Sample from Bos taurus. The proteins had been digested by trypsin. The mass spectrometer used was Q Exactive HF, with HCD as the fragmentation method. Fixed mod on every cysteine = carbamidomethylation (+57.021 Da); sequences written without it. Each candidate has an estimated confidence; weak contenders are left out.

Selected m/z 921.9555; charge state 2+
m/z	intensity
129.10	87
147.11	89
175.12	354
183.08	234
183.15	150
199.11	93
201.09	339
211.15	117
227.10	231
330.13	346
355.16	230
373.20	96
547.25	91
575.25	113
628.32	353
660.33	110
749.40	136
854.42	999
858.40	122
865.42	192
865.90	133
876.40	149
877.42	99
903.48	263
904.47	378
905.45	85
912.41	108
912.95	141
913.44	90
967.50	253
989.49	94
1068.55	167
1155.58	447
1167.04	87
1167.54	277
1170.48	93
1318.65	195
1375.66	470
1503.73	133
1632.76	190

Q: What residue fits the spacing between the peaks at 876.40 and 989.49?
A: The gap amounts to 113.09; the matching residue is leucine or isoleucine (L/I) at residue mass 113.08.

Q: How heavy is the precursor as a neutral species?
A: The calculation (m/z − 1.00728) × 2 returns 1841.896 Da.

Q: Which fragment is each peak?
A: y1 +R (175.12), y5 (628.32), y7 +PE (854.42), y8 +L (967.50), y9 +T (1068.55), y10 +S (1155.58), y11 +Y (1318.65), y12 +G (1375.66), y13 +Q (1503.73), y14 +E (1632.76), y15++ +P (865.42), b2 +IP (211.15), b8 (876.40), b9 +L (989.49), b8-H2O (858.40), a2 (183.15), prec-H2O++ (912.95), prec-NH3++ (913.44), internal PE-CO (199.11), internal PE (227.10), internal PEQ (355.16), internal PEQGY (575.25)

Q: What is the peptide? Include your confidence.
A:
#1 IPEQGYSTLPEPCPVR, 99%

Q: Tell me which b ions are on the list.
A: b2, b8 and b9.

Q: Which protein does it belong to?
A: Uncharacterized protein (LOC783113, A0A3Q1LK53), residues 54 to 69.

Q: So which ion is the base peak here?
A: You are looking at y7 at m/z 854.42, which corresponds to the last 7 residues (PEPCPVR), charge 1+.